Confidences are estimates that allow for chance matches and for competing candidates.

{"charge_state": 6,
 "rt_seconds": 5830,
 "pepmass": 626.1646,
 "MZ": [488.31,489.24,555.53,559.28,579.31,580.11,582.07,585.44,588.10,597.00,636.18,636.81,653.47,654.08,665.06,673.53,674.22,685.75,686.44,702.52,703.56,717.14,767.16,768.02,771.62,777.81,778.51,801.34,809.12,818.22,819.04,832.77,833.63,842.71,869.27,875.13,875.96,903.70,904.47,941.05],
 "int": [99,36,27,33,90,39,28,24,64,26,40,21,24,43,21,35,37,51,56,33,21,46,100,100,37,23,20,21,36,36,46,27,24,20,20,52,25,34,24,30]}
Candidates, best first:
1. KGNYAERVGAGAPVYMAAVLEYLTAEILELAGNAAR (0.90)
Calculated mass: 3750.9403 Da
Mass error: +1.0 ppm
Matched intensity: 17%
Bond coverage: 5 of 35
Measured neutral mass: 3750.944 Da
Fragment ions:
m/z 488.31: y5
m/z 489.24: y5 13C
m/z 559.28: y6
m/z 636.18: b19 3+ or b13 2+
m/z 665.06: y13 2+
m/z 801.34: y8
m/z 842.71: b24 3+

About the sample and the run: Species of origin: Homo sapiens. The sample: material: cancer cells. The digestion used trypsin. Instrument used: LTQ Orbitrap Velos. Fragmentation used: CID. Low-resolution MS/MS; allow 0.5 m/z on fragment masses.